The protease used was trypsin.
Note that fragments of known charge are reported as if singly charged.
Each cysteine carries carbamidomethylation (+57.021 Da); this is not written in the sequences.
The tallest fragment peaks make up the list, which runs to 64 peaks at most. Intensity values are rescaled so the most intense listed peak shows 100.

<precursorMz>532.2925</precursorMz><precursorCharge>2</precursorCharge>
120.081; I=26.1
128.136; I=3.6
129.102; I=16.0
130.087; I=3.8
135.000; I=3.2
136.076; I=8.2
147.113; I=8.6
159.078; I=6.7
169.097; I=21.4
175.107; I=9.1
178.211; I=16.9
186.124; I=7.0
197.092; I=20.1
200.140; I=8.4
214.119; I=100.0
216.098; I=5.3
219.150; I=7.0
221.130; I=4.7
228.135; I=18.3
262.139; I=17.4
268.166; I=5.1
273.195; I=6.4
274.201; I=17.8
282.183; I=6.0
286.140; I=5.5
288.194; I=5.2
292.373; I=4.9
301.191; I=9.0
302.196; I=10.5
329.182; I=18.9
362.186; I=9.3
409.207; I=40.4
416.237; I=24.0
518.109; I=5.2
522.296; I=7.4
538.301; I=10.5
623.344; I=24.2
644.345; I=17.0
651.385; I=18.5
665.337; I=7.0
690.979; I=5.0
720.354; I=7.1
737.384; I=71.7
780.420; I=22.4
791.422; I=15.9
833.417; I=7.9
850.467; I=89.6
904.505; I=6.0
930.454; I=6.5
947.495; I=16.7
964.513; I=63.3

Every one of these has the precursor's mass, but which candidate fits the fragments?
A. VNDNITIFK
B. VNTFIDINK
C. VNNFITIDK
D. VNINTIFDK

D

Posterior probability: 99%
Peak identities:
F immonium: 120.081
y1-H2O+: 129.102
y1-NH3+: 130.087
y1+: 147.113
a2+: 186.124
b2-NH3+: 197.092
NI-CO internal: 200.140
b2+: 214.119
NT internal: 216.098
NI internal: 228.135
y2+: 262.139
INT internal: 329.182
y3+: 409.207
y4+: 522.296
y5+: 623.344
y6-NH3+: 720.354
y6+: 737.384
y7+: 850.467
y8-NH3+: 947.495
y8+: 964.513